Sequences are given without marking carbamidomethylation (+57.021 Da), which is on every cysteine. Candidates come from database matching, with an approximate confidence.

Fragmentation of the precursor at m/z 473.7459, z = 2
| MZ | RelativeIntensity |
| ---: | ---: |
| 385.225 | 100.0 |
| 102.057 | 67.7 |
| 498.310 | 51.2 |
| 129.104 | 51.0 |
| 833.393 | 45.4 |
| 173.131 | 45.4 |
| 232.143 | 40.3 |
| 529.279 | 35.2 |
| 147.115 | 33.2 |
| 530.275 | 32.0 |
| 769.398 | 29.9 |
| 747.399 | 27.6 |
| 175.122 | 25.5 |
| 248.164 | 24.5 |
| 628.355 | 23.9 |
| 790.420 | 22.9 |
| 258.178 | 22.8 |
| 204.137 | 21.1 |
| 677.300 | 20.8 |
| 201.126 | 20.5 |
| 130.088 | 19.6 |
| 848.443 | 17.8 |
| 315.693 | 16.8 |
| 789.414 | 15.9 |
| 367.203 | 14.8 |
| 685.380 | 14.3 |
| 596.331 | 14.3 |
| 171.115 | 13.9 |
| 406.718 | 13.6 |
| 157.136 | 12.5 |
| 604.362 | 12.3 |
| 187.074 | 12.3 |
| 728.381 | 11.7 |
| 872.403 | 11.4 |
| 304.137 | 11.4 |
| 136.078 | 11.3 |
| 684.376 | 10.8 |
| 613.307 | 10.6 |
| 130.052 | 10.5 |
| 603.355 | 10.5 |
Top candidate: IGVM(+15.99)YYGK (confident)
PTMs: oxidation on M4
Formula: C44H67N9O12S
Share of listed intensity explained: 27%
Bonds covered: 6 of 7
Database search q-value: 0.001
Order not shown by the fragments: M4-Y5
Peak identities:
y1-H2O	129.104
y1-NH3	130.088
imm. Y	136.078
y1	147.115
b2	171.115
y2	204.137
y3	367.203
y5-CH4SO	613.307
y5	677.300
y7-CH4SO	769.398
y7	833.393
Probable co-eluting peptide: RIDIEGEQNITK/3 at m/z 472.59, with y2 248.164, b3 385.225, b4 498.310, y5 603.355, b6 684.376

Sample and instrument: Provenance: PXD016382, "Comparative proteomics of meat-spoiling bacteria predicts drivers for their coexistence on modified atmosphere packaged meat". Digestion: trypsin. The measurements used Q Exactive HF-X as the mass spectrometer and HCD for fragmentation.